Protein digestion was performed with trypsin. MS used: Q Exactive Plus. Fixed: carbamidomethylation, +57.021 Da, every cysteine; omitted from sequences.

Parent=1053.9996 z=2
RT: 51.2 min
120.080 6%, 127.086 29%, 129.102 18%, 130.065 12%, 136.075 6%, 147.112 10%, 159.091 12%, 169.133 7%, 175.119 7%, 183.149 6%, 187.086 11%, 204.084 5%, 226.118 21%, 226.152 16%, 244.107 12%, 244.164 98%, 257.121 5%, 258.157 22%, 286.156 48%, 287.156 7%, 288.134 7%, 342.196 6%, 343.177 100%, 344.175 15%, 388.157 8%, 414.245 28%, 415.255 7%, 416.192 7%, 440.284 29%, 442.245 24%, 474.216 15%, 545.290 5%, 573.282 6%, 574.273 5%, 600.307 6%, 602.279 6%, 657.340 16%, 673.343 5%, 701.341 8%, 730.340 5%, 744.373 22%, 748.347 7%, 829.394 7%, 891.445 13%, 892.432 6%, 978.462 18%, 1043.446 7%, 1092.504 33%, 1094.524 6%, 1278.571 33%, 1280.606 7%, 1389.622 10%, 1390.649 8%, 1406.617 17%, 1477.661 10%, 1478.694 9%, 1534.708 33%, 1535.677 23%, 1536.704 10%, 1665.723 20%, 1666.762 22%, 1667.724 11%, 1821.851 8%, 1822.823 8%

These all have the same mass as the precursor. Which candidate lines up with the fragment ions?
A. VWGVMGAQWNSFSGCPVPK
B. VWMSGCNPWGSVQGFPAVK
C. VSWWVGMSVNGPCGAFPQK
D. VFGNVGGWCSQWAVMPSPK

The answer is A. Totals of matched b and y ions: 21 for A, 3 for B, 1 for C and 2 for D.

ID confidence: secure, 99%
Fragment matches: 120.080 [Imm-F]; 129.102 [y1-H2O]; 147.112 [y1]; 159.091 [Imm-W]; 226.152 [y2-H2O]; 244.107 [int(WG)]; 244.164 [y2]; 257.121 [int(GAQ)]; 258.157 [a2]; 286.156 [b2]; 288.134 [int(GVM)]; 343.177 [b3]; 388.157 [int(WNS)]; 414.245 [a4]; 440.284 [y4]; 442.245 [b4]; 474.216 [int(WGVM)]; 545.290 [a5]; 573.282 [b5]; 600.307 [y5]; 657.340 [y6]; 673.343 [a7]; 701.341 [b7]; 730.340 [y13-H2O++]; 744.373 [y7]; 829.394 [b8]; 891.445 [y8]; 978.462 [y9]; 1092.504 [y10]; 1278.571 [y11]; 1389.622 [y12-NH3]; 1406.617 [y12]; 1477.661 [y13]; 1534.708 [y14]; 1665.723 [y15]; 1667.724 [b15]; 1821.851 [y17]